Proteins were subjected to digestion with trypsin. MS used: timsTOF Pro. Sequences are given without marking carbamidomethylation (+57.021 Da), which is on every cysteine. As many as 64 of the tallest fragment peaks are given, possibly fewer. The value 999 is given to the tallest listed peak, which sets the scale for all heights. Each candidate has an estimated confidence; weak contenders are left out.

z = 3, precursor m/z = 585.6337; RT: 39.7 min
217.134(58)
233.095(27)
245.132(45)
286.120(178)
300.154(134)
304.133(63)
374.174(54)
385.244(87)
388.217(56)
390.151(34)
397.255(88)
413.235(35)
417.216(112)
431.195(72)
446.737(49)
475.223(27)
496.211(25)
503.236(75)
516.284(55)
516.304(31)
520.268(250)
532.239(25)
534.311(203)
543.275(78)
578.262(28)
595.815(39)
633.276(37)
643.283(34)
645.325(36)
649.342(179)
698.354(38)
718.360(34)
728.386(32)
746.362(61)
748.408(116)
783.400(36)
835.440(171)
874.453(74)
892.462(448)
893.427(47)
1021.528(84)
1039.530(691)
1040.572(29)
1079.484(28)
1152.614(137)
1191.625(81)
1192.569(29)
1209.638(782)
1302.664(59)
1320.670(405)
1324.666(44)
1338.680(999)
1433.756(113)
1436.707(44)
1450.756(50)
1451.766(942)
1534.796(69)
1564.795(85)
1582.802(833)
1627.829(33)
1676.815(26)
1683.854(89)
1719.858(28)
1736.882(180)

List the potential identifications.
ATMIEGLFGSVDHHLK (99%)

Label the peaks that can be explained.
- 217.13: int. MI-CO
- 233.10: int. TM
- 245.13: int. MI
- 286.12: b3-H2O+
- 300.15: int. IEG
- 304.13: b3+
- 374.17: int. MIE
- 390.15: int. DHH
- 397.26: y3+
- 417.22: b4+
- 431.20: int. MIEG
- 446.74: y8++
- 475.22: int. TMIE
- 503.24: int. DHHL
- 516.30: y4-H2O+
- 520.27: y9++
- 534.31: y4+
- 649.34: y5+
- 698.35: b7-H2O+
- 748.41: y6+
- 835.44: y7+
- 874.45: y8-H2O+
- 892.46: y8+
- 1021.53: y9-H2O+
- 1039.53: y9+
- 1152.61: y10+
- 1191.63: y11-H2O+
- 1209.64: y11+
- 1320.67: y12-H2O+
- 1338.68: y12+
- 1433.76: y13-H2O+
- 1451.77: y13+
- 1564.80: y14-H2O+
- 1582.80: y14+
- 1683.85: y15+

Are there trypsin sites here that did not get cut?
None present.